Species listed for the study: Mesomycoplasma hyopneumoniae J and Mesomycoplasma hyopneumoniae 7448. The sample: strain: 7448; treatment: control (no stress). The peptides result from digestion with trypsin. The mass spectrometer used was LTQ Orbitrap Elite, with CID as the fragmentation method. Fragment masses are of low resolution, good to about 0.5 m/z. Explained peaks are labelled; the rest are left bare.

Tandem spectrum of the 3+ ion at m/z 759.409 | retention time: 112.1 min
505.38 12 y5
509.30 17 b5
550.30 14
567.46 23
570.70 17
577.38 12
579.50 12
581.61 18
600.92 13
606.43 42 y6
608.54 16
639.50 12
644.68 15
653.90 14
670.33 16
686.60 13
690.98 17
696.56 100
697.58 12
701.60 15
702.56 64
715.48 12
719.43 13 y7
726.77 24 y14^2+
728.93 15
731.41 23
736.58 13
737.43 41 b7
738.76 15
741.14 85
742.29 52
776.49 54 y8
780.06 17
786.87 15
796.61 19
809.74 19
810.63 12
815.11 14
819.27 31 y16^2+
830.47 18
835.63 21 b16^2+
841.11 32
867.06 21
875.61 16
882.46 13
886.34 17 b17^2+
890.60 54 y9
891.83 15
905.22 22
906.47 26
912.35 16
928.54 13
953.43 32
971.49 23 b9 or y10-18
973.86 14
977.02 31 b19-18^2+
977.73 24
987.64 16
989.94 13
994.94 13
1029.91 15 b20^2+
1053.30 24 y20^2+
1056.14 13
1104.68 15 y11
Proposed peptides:
1. GLPQIEVSFSIDVNGITTVSAK with an M+1 precursor [very weak, 25%]
2. GLPQIEVSFSIDVN[Deamidated]GITTVSAK [very weak, 20%]
3. GLPQ[Deamidated]IEVSFSIDVNGITTVSAK [very weak, 5%]
Precursor neutral mass: 2275.205 Da (M+1 peak)